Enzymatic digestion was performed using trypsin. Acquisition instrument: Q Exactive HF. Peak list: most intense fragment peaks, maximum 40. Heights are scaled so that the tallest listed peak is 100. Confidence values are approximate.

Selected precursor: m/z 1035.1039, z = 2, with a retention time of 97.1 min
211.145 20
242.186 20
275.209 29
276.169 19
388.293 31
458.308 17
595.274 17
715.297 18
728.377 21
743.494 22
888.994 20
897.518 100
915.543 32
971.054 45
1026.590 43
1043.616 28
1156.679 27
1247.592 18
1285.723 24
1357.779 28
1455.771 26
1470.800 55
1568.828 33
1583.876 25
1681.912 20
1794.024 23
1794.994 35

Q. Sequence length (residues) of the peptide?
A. Residues: 18.

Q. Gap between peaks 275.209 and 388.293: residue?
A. Gap 113.084: leucine or isoleucine (L/I), residue mass 113.084.

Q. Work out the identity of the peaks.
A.
275.209,y2
388.293,y3
743.494,y6
915.543,y8
1043.616,y9
1156.679,y10
1285.723,y11
1470.800,y13
1583.876,y14
1794.024,y16
897.518,y16++
971.054,y17++
276.169,b2
1026.590,b9
1455.771,b13
728.377,b13++
1568.828,b14
1681.912,b15
1794.994,b16
888.994,b16-H2O++
211.145,int PL
242.186,int IK

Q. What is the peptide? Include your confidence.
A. KFPLLNAEIQGDELIIKK (very strong)

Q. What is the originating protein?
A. Dihydrolipoyllysine-residue succinyltransferase component of 2-oxoglutarate dehydrogenase complex (BATR1942_08350, A0ABM5LXY8), residues 259 to 276.